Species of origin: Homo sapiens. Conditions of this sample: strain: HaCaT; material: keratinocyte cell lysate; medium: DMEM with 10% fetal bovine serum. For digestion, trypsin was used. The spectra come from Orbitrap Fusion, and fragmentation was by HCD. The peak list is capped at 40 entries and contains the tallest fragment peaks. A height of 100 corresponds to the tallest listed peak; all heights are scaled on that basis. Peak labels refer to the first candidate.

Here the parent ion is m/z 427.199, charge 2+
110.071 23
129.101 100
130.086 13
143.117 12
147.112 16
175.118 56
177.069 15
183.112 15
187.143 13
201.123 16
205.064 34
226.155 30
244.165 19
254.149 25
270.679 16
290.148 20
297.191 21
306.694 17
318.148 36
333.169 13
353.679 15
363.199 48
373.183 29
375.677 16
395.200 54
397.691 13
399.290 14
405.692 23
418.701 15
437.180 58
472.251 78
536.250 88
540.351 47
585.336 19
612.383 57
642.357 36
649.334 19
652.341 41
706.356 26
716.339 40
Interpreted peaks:
- 175.118: y1
- 177.069: a2
- 205.064: b2
- 254.149: b3-CH4SO
- 290.148: y2
- 318.148: b3
- 353.679: y6++
- 373.183: y3-CH4SO
- 395.200: parent-CH4SO++
- 437.180: y3
- 472.251: y4-CH4SO
- 536.250: y4
- 585.336: y5-CH4SO
- 642.357: y6-CH4SO
- 649.334: y5
- 706.356: y6
Proposed peptides:
  M[+15.9949]GLVM[+15.9949]DR [0.99]
Modified residues: oxidation on M1 and oxidation on M5
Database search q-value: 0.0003
Protein's organism: Homo sapiens
Order not fixed by the main ion series: none